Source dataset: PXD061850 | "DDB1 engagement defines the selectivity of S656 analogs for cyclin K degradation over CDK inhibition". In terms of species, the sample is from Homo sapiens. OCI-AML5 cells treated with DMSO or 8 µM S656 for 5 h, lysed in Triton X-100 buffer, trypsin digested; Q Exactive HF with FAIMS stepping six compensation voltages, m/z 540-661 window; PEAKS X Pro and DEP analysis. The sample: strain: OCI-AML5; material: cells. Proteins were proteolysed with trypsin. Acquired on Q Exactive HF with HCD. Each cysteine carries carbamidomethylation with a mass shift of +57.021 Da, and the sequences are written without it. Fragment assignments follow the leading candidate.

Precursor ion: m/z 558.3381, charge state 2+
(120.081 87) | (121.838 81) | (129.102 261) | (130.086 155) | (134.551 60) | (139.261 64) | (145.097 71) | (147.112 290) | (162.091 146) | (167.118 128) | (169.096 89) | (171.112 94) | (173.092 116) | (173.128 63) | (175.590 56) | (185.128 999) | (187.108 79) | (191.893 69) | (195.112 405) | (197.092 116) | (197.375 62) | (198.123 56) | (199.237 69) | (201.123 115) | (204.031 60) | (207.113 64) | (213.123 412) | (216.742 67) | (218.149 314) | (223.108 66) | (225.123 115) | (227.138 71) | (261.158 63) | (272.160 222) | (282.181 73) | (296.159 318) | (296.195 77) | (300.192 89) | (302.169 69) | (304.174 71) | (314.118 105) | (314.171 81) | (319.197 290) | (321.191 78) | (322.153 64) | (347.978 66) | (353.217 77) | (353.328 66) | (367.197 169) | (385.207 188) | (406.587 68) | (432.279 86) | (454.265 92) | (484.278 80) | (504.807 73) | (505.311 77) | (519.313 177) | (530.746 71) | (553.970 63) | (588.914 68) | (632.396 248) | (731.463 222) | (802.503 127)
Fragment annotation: y1 = 147.112; y2 = 218.149; y3 = 319.197; y4 = 432.279; y5 = 519.313; y6 = 632.396; y7 = 731.463; y8 = 802.503; b2 = 213.123; b3 = 314.171; b4 = 385.207; b5 = 484.278; y1-H2O = 129.102; y1-NH3 = 130.086; y2-NH3 = 201.123; y3-NH3 = 302.169; b2-H2O = 195.112; b3-H2O = 296.159; b4-H2O = 367.197; a2 = 185.128; int. TA-CO = 145.097; int. AV = 171.112; int. TA = 173.092; int. TAV = 272.160; int. VLS-H2O = 282.181; int. VLS = 300.192
Candidate peptides: {"[Delta:H(2)C(2)]-VSTAVLSITAK": "fairly confident, 90%"}
Precursor error: +1.7 ppm | Bond coverage: 9 of 10 | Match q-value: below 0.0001 | Protein: 26S proteasome non-ATPase regulatory subunit 1 (PSMD1, Q99460) | Protein's organism: Homo sapiens